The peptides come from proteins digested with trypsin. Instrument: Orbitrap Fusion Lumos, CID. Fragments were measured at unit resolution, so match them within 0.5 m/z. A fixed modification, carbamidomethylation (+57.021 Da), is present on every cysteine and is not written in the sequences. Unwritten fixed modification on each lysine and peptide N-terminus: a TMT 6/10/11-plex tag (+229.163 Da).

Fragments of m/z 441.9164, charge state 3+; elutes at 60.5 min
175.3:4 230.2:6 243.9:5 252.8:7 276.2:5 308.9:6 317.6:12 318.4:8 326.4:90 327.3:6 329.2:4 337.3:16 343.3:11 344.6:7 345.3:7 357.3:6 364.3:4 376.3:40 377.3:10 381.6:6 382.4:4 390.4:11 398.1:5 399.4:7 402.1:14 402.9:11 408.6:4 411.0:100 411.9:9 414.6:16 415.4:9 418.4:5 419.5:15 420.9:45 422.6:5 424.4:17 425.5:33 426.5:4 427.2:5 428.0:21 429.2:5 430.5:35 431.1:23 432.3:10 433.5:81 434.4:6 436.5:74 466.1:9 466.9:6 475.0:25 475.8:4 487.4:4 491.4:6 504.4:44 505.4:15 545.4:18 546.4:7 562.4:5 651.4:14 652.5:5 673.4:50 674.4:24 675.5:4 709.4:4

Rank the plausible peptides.
SDLQM(+15.99)QK (secure, 99%)

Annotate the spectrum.
mz,ion
411.0,b5^2
326.4,y3^2
673.4,b4
504.4,y2
376.3,y1
475.0,b6^2
674.4,b4 13C
545.4,b3
337.3,b4^2
505.4,y2 13C
651.4,y3
390.4,y4^2
377.3,y1 13C
546.4,b3 13C
652.5,y3 13C
487.4,y2-17

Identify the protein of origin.
Probable rRNA-processing protein EBP2 (EBNA1BP2, Q99848), residues 143 to 149.

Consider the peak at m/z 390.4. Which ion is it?
The peak at m/z 390.4 is y4^2: the last 4 residues (QMQK), charge 2+.